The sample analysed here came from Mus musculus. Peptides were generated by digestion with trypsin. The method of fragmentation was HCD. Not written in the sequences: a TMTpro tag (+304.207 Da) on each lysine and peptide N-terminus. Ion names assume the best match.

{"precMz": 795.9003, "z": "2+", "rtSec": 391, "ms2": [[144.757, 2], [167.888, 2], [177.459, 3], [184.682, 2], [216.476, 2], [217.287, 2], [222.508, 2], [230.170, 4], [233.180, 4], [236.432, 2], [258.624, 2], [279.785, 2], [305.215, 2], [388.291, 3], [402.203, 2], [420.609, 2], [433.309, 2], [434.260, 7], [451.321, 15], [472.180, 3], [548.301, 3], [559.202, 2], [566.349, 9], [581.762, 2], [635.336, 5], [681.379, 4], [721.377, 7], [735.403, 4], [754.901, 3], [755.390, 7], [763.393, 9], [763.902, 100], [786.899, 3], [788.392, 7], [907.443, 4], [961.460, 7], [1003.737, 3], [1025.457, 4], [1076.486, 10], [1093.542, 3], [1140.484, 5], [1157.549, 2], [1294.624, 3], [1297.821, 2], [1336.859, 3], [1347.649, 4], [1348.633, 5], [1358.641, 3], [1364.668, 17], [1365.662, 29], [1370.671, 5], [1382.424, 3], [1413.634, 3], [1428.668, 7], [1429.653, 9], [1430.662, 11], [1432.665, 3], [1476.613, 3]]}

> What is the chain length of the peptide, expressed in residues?
8 residues.

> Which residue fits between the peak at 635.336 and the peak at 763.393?
The gap comes to 128.057. The residue that fits is glutamine (Q), residue mass 128.059.

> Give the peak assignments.
451.321: y1
566.349: y2
681.379: y3
1157.549: y7
434.260: b1
548.301: b2
635.336: b3
763.393: b4
1025.457: b6
1140.484: b7
433.309: y1-18
1093.542: y7-64
961.460: b6-64
1076.486: b7-64
735.403: a4
763.902: parent-64(2+)
786.899: parent-18(2+)
305.215: whole tag

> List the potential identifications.
ENSQM[Oxidation]DDK (confidence 0.99)